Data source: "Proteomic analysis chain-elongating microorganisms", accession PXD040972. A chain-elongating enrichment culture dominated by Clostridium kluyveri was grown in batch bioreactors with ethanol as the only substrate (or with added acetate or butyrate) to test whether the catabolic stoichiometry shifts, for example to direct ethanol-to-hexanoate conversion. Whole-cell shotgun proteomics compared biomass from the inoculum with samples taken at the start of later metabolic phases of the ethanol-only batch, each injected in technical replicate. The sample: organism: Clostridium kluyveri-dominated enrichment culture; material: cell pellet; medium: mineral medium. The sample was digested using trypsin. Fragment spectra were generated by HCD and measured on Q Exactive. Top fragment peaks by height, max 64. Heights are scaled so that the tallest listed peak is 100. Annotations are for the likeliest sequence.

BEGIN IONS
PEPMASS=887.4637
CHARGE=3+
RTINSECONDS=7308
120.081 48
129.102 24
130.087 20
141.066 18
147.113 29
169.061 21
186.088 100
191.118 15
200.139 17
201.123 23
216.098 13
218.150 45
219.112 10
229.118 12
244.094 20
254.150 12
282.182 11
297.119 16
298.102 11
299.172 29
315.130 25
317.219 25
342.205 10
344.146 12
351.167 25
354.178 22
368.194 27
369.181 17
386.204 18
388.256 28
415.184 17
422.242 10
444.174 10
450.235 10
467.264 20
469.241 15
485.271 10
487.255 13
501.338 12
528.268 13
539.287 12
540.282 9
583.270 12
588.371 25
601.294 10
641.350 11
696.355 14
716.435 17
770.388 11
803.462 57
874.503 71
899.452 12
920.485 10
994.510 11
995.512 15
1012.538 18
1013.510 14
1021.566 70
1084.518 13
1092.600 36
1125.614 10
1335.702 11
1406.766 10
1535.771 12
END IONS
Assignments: imm(F) (120.081) | y1-H2O+ (129.102) | y1-NH3+ (130.087) | y1+ (147.113) | b2-NH3+ (169.061) | b2+ (186.088) | internal-AF-CO (191.118) | y2-H2O+ (200.139) | y2-NH3+ (201.123) | internal-SQ (216.098) | y2+ (218.150) | internal-AF (219.112) | internal-DL (229.118) | internal-NE (244.094) | internal-EAN-H2O (297.119) | b3+ (299.172) | internal-EAN (315.130) | y3+ (317.219) | internal-LDL (342.205) | internal-DLD (344.146) | b4-H2O+ (368.194) | b4-NH3+ (369.181) | b4+ (386.204) | y4+ (388.256) | internal-ADLD (415.184) | internal-EANE (444.174) | b5-H2O+ (467.264) | b5+ (485.271) | y5+ (501.338) | b6-NH3+ (539.287) | y6+ (588.371) | y7+ (716.435) | y8+ (803.462) | y9+ (874.503) | b9+ (899.452) | b10-H2O+ (994.510) | b10+ (1012.538) | y10+ (1021.566) | y11+ (1092.600) | b11+ (1125.614) | y13+ (1335.702) | y15+ (1535.771)
Top hit: ANLSVADLDLIEANEAFASQSLAVAK, high
Molecular formula: C116H190N30O41; Theoretical neutral mass: 2659.3705 Da; Mass error: -0.5 ppm; Matched intensity: 78%; Bond coverage: 19 of 25; Order not shown by the fragments: A1-N2, A6-D9, E12-A13, N14-E15